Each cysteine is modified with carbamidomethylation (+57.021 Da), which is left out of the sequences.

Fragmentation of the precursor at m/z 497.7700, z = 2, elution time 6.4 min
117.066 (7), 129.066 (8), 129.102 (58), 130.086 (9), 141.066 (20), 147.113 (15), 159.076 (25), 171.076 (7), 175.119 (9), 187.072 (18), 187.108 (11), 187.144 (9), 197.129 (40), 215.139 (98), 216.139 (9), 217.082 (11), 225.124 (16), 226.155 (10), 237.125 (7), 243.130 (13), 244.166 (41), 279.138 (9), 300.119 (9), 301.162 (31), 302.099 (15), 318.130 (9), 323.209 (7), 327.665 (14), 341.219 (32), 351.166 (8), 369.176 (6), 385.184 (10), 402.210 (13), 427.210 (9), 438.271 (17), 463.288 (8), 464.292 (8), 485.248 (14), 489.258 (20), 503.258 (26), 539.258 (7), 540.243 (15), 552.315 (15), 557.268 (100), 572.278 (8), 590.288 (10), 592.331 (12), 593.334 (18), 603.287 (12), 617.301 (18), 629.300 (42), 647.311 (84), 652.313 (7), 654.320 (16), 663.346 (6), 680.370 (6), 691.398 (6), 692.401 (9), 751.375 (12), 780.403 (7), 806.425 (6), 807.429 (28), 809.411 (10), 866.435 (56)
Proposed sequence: KGEQGGPPPK
Probability correct: 99%
Other candidates: -
Modifications: none; Chemical formula: C43H71N13O14; Theoretical neutral mass: 993.5243 Da; Backbone bonds with an ion: 8 of 9; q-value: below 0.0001; Residues whose order the peaks leave open: none
Matched peaks:
  129.102 y1-H2O+
  130.086 y1-NH3+
  147.113 y1+
  226.155 y2-H2O+
  244.166 y2+
  279.138 b6++
  323.209 y3-H2O+
  327.665 b7++
  341.219 y3+
  438.271 y4+
  489.258 parent-NH3++
  539.258 b6-H2O+
  540.243 b6-NH3+
  552.315 y6+
  557.268 b6+
  654.320 b7+
  663.346 y7-NH3+
  680.370 y7+
  751.375 b8+
  809.411 y8+
  866.435 y9+

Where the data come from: The analysed material came from Homo sapiens. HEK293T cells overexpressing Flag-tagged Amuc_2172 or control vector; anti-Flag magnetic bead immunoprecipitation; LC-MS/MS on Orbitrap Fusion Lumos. Peptides were produced with trypsin as the protease. The measurements used Orbitrap Fusion Lumos as the mass spectrometer and HCD for fragmentation.